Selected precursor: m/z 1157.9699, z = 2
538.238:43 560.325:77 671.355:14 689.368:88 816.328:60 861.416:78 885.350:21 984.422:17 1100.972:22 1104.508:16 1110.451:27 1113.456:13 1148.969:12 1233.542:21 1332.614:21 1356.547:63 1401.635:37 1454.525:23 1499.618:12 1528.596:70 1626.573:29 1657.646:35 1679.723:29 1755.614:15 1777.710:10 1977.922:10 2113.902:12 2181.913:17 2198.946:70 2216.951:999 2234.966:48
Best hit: MR(+6.02)EDYDS(+79.97)VEQDGDEPGPQR(+6.02) (confidence 90%)
Precursor mass error: +0.2 ppm
Backbone bonds with an ion: 8 of 18
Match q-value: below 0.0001
Protein: RNA-binding protein 8A (RBM8A, Q9Y5S9)
Residues: 50-68
Species: Homo sapiens
Peak annotations:
538.238 43 b4
560.325 77 y5
671.355 14 y6-H2O
689.368 88 y6
816.328 60 b6
861.416 78 y8
885.350 21 b7-H3PO4
984.422 17 b8-H3PO4
1100.972 22 unassigned
1104.508 16 y10
1110.451 27 unassigned
1113.456 13 b9-H3PO4
1148.969 12 p-H2O(2+)
1233.542 21 y11
1332.614 21 y12
1356.547 63 b11-H3PO4
1401.635 37 y13-H3PO4
1454.525 23 b11
1499.618 12 y13
1528.596 70 b13-H3PO4
1626.573 29 b13
1657.646 35 b14-H3PO4
1679.723 29 y15-H3PO4
1755.614 15 b14
1777.710 10 y15
1977.922 10 unassigned
2113.902 12 unassigned
2181.913 17 unassigned
2198.946 70 unassigned
2216.951 999 unassigned
2234.966 48 unassigned

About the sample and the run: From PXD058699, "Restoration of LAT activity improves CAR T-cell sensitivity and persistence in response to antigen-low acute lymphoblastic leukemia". Sample species: Homo sapiens. Digested with trypsin. MS instrument: Q Exactive HF-X. Peaks come from MaxQuant's processed lists, in which most multiply charged fragments are given as 1+.